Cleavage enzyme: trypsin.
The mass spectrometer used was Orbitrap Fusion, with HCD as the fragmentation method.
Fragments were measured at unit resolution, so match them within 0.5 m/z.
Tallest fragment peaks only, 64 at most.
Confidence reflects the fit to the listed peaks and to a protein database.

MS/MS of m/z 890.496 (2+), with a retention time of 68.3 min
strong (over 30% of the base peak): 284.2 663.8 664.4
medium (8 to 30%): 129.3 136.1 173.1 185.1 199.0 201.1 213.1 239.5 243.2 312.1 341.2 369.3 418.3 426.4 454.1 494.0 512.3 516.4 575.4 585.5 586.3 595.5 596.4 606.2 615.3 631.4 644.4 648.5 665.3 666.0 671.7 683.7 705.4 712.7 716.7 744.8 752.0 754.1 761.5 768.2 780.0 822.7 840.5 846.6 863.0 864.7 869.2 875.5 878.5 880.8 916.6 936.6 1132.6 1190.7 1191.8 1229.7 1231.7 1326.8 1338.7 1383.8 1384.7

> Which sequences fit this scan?
LVALGPPSETVTPETLR (99%)

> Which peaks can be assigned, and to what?
ion	m/z
y5+	615.3
y8+	916.6
y10+	1132.6
y11+	1229.7
y12+	1326.8
y12++	663.8
y13+	1383.8
b2+	213.1
b3+	284.2
b5+	454.1
b7+	648.5
b9+	864.7
b9-H2O+	846.6
a2+	185.1
a4+	369.3
a5+	426.4
y13+ isotope	1384.7